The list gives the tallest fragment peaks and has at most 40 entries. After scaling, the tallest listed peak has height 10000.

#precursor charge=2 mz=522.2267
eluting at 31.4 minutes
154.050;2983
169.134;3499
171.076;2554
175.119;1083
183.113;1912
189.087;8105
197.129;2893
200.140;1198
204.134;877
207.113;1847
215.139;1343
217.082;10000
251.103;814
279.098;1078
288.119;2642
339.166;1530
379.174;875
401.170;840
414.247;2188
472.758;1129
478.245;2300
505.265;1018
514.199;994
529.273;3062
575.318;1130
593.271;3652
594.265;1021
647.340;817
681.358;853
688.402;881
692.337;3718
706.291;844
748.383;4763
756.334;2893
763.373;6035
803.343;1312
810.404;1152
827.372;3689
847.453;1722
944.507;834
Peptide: SEAYDVM[+15.9949]GR [99%]
Calculated monoisotopic mass: 1042.4390 Da
Intensity explained: 55%
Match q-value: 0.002
Observed mass: 1042.439 Da
Order not fixed by the main ion series: S1-E2, M7-G8
Ions assigned: 175.119 (y1), 189.087 (a2), 217.082 (b2), 288.119 (b3), 379.174 (y3), 414.247 (y4-CH4SO), 478.245 (y4), 529.273 (y5-CH4SO), 593.271 (y5), 692.337 (y6-CH4SO), 756.334 (y6), 763.373 (y7-CH4SO), 827.372 (y7)

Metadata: The peptides come from proteins digested with trypsin. What were the spectra measured on? Q Exactive.